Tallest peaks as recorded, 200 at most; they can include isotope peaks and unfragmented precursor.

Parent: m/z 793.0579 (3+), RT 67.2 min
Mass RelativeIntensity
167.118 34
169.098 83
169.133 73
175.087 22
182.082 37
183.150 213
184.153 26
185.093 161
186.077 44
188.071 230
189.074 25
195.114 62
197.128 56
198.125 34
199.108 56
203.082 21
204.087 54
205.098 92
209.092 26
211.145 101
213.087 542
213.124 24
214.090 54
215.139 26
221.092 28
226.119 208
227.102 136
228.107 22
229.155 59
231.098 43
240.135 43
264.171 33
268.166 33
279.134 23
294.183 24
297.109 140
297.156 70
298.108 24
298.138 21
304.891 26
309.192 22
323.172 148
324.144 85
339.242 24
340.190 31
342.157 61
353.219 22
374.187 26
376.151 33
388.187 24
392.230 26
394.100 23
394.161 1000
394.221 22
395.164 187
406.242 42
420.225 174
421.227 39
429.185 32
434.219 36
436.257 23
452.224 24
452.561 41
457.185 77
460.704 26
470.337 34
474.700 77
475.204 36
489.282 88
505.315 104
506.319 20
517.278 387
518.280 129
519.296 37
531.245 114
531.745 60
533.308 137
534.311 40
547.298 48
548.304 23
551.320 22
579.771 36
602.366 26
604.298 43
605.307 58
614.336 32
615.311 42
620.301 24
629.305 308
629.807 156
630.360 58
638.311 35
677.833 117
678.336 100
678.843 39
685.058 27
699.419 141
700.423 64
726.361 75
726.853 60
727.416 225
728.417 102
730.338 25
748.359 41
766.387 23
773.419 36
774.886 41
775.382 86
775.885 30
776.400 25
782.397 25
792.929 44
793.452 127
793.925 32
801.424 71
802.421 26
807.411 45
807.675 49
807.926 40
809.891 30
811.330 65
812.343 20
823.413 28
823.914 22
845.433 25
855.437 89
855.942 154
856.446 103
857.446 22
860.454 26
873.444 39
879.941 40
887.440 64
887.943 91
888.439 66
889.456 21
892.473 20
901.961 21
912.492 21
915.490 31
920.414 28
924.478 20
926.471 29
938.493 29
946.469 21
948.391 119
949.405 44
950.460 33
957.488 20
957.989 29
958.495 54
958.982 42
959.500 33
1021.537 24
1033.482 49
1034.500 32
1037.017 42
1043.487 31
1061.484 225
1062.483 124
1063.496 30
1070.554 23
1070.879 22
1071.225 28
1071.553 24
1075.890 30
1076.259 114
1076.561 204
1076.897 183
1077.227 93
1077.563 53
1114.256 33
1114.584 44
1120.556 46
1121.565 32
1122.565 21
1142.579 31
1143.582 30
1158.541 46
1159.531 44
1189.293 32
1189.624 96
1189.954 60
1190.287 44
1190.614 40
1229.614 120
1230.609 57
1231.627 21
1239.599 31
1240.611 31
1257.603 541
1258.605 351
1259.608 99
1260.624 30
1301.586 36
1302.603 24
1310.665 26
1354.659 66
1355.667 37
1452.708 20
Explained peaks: 182.082 y1 +Y, 297.109 y2 +D, 394.161 y3 +P, 604.298 y5 +PI, 926.471 y8 +PPQ, 457.185 b4, 811.330 b8, 948.391 b9 +H, 474.700 b9++, 1061.484 b10 +L, 531.245 b10++, 1158.541 b11 +P, 579.771 b11++, 1257.603 b12 +V, 629.305 b12++, 1354.659 b13 +P, 677.833 b13++, 726.361 b14++ +P, 774.886 b15++ +P, 823.413 b16++ +P, 887.440 b17++ +Q, 376.151 y3-H2O, 1239.599 b12-H2O, 620.301 b12-H2O++, 1033.482 a10, 1229.614 a12, 294.183 internal PVP, 323.172 internal PPQ, 342.157 internal GFH, 420.225 internal PPPQ, 436.257 internal PQPI, 517.278 internal PPPPQ, 533.308 internal PPQPI, 605.307 internal PEGAHL, 614.336 internal PPPPQP, 630.360 internal PPPQPI, 395.164 y3 M+1, 421.227 internal PPPQ M+1, 475.204 b9++ M+1, 518.280 internal PPPPQ M+1, 531.745 b10++ M+1, 534.311 internal PPQPI M+1, 629.807 b12++ M+1, 678.336 b13++ M+1, 678.843 b13++ M+2, 823.914 b16++ M+1, 887.943 b17++ M+1, 888.439 b17++ M+2, 1062.483 b10 M+1, 1230.609 a12 M+1, 1240.611 b12-H2O M+1, 1258.605 b12 M+1, 1259.608 b12 M+2, 1355.667 b13 M+1
Ranking:
#1 DGFHPEGAHLPVPPPPQPIPDY, 99%
Mods: none
Chemical formula: C112H157N27O31
Calculated mass: 2376.1539 Da
Error: -0.8 ppm
Intensity explained: 45%
Bond coverage: 14 of 21
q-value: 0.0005
Taxon: Hermetia illucens

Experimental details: In terms of species, the sample is from Hermetia illucens. Recorded for this sample: material: whole larvae; time: fifth-instar larvae, 24 h after challenge; treatment: untreated control; extract: 8 M urea lysate, ultrafiltration filtrate (peptides). No enzymatic digestion preceded the measurement of these peptides. The spectra come from Q Exactive HF-X, and fragmentation was by HCD.